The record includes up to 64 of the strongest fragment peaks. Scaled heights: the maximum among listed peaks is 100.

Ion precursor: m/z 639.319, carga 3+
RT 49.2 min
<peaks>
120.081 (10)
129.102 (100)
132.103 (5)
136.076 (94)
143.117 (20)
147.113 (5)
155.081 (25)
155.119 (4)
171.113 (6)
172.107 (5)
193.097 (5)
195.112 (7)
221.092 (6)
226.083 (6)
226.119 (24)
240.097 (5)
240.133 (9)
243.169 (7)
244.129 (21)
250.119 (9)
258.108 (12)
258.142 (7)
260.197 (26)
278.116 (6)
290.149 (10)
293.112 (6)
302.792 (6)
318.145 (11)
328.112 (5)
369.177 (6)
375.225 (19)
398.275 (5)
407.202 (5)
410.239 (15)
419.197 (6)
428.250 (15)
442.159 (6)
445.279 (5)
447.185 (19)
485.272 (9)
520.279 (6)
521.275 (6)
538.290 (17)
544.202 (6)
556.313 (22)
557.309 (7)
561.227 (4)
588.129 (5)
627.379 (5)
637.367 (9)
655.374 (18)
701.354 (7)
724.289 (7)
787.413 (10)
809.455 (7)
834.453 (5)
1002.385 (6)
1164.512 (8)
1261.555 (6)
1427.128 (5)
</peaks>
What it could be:
1. GLKEQVPGYENYYDKL	0.99
Modified residues: none | Chemical formula: C88H130N20O28 | Matched intensity: 63% | Order not shown by the fragments: G1-L2, K3-E4, Y9-N11
Fragment annotation: [(132.103, "y1"), (136.076, "immonium Y"), (143.117, "a2"), (155.081, "internal-PG"), (171.113, "b2"), (193.097, "internal-GY-CO"), (221.092, "internal-GY"), (240.097, "internal-EQ-H2O"), (243.169, "y2-NH3"), (244.129, "internal-DK"), (250.119, "internal-NY-CO"), (258.108, "internal-EQ"), (260.197, "y2"), (278.116, "internal-NY"), (293.112, "internal-YE"), (318.145, "internal-PGY"), (375.225, "y3"), (410.239, "b4-H2O"), (428.250, "b4"), (442.159, "internal-YYD"), (447.185, "internal-PGYE"), (485.272, "internal-KEQV"), (520.279, "y4-H2O"), (538.290, "y4"), (556.313, "b5"), (561.227, "internal-PGYEN"), (627.379, "a6"), (637.367, "b6-H2O"), (655.374, "b6"), (701.354, "y5"), (724.289, "internal-PGYENY"), (809.455, "b8"), (1164.512, "y9"), (1261.555, "y10")]

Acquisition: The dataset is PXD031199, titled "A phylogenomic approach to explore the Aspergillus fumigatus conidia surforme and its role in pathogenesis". Experimental condition: material: conidial surface peptides (trypsin shaving); medium: potato dextrose agar. Cleavage enzyme: trypsin. Spectra were acquired on Q Exactive HF.